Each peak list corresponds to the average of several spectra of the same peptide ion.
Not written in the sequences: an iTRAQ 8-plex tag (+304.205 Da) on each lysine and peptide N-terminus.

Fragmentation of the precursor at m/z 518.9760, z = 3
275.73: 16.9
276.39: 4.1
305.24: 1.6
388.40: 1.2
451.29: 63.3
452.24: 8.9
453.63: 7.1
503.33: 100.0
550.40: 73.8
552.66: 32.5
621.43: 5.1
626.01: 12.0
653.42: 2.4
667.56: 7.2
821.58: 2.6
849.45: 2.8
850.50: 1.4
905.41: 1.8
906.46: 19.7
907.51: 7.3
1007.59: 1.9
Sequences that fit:
- GQMLDGVVK: very high
PTMs: only the fixed ones
Elemental formula: C54[13C]14H119N17[15N]2O19S
Monoisotopic mass: 1553.9061 Da
Bond coverage: 6 of 8
Source protein: Polyprotein of EF-Ts, chloroplastic (PETs, Q9SZD6)
Position in protein: 248-256
Protein's organism: Arabidopsis thaliana
Residues whose order the peaks leave open: G1-M3
Peak labels: 275.73 = y(2)++, 451.29 = y(1), 452.24 = y(1) isotope, 453.63 = b(6)++, 503.33 = b(7)++, 550.40 = y(2), 552.66 = b(8)++, 621.43 = b(3), 821.58 = y(5), 849.45 = b(5), 850.50 = b(5) isotope, 906.46 = b(6), 907.51 = b(6) isotope

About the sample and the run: Taxon: Arabidopsis thaliana. Fragmentation was done with CID. Expect fragment mass errors of up to 0.5 m/z.